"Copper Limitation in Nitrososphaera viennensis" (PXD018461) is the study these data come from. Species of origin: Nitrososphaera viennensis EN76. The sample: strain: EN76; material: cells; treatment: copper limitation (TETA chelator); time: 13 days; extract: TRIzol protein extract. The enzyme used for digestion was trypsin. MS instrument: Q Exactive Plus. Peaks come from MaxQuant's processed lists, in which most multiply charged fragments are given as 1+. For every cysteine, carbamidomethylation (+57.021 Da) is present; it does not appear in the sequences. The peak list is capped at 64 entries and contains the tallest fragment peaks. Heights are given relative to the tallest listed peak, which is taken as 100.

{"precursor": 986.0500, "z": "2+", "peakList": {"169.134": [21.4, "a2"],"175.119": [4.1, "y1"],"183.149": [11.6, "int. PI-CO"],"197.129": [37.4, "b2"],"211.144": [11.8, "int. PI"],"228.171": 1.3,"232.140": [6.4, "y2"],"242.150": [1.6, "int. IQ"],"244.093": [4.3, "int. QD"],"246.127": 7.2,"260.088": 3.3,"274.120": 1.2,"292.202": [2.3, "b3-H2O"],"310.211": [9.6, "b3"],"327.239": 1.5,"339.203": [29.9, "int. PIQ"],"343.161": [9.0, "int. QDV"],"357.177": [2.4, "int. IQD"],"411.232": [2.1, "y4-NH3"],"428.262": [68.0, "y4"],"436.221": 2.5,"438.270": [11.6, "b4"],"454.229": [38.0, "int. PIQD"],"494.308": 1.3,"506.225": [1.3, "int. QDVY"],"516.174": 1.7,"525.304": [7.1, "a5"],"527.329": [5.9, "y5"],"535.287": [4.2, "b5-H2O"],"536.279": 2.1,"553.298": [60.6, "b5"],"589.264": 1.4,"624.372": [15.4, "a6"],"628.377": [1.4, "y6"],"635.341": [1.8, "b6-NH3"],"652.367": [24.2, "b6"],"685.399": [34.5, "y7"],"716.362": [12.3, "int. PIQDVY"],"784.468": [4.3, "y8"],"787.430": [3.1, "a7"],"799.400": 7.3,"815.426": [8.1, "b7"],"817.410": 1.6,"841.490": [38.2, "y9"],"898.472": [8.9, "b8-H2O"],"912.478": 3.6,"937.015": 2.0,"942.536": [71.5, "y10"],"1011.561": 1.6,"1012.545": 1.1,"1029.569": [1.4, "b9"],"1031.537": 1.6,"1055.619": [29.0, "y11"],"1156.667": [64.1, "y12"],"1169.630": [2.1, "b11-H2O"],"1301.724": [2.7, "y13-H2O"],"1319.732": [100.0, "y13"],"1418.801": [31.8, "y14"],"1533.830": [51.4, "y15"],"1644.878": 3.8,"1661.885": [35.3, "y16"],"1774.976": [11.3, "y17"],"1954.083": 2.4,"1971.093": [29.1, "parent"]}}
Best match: VPIQDVYTITGVGTVPVGR, very strong
Modified residues: none; Chemical formula: C89H147N23O27; Calculated monoisotopic mass: 1970.0837 Da; Bond coverage: 16 of 18; Taxon: Nitrososphaera viennensis; Observed mass: 1970.085 Da; Order not shown by the fragments: V1-P2, P16-V17